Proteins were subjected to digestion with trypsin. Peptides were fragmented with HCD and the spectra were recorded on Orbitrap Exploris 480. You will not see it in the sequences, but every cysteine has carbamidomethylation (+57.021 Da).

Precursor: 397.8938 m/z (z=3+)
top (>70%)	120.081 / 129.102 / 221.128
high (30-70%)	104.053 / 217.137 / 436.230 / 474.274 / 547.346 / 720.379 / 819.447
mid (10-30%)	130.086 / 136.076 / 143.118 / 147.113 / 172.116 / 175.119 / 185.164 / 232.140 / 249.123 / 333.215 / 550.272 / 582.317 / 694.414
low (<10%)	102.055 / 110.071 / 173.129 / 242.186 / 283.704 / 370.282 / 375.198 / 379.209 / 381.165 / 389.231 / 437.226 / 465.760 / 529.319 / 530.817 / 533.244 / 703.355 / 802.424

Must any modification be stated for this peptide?
Negative.

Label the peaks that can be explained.
104.053 imm M, 120.081 imm F, 175.119 y1, 217.137 a2, 232.140 y2, 242.186 IK internal, 379.209 y3, 436.230 y4, 465.760 y9-17^2, 474.274 y9^2, 529.319 b5, 530.817 y10^2, 533.244 y5-17, 550.272 y5, 703.355 y7-17, 720.379 y7, 802.424 y8-17, 819.447 y8

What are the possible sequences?
MIKVGINGFGR, 99%

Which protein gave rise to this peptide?
Glyceraldehyde-3-phosphate dehydrogenase (BT_4263, Q89ZV8, Bacteroides thetaiotaomicron), residues 1 to 11 (other genes whose proteins hold it: 2).